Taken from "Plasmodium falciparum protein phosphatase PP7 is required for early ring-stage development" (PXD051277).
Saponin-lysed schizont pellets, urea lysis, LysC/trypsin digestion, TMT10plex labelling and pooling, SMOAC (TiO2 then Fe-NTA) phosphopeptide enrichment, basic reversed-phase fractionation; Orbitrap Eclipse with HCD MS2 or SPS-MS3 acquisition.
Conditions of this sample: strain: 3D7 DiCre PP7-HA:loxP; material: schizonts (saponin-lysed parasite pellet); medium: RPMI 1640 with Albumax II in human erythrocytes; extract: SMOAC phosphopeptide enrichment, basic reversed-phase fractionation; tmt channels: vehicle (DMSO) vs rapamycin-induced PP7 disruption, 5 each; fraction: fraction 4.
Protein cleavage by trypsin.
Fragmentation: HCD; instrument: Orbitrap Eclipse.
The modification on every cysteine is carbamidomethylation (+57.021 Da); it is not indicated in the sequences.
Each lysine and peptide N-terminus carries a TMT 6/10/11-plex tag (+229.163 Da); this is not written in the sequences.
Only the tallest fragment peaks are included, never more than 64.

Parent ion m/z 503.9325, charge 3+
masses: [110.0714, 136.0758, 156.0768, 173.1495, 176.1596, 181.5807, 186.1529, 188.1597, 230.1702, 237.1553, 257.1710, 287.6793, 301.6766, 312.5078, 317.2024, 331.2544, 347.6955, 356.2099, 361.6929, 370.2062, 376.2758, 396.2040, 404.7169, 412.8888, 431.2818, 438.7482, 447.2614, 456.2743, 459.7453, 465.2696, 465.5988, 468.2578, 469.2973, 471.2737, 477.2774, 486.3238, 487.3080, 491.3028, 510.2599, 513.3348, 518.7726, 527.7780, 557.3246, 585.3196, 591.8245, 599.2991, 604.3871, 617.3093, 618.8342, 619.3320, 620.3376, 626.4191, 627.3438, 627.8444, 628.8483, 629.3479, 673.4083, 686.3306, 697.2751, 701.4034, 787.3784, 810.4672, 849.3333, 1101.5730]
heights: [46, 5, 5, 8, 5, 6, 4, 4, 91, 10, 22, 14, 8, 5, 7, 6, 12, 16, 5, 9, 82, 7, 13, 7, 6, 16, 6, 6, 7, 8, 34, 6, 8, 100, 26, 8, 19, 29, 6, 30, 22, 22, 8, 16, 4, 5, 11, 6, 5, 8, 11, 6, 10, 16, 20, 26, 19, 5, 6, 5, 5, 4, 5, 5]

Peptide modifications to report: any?
Yes. Reportable: phosphorylation on S5.

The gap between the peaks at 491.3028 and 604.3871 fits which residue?
A residue mass of 113.0841, that of leucine or isoleucine (L/I), matches the observed gap of 113.0843.

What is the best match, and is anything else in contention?
SREHS[Phospho]LDK
Assignment confidence: very strong

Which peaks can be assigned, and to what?
y1 376.28; y2 491.30; y3 604.39; b1 317.20; b2++ 237.16; b3++ 301.68; b4++ 370.21; y4-H3PO4 673.41; y5-H3PO4 810.47; b2-NH3 456.27; b3-NH3 585.32; b4-NH3++ 361.69; b5-H3PO4++ 404.72; b7-H3PO4++ 518.77; prec-H3PO4+++ 471.27; immonium H 110.07; intact tag 230.17

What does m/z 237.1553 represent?
mz=237.1553; ion=b2++; description=the first 2 residues (SR), charge 2+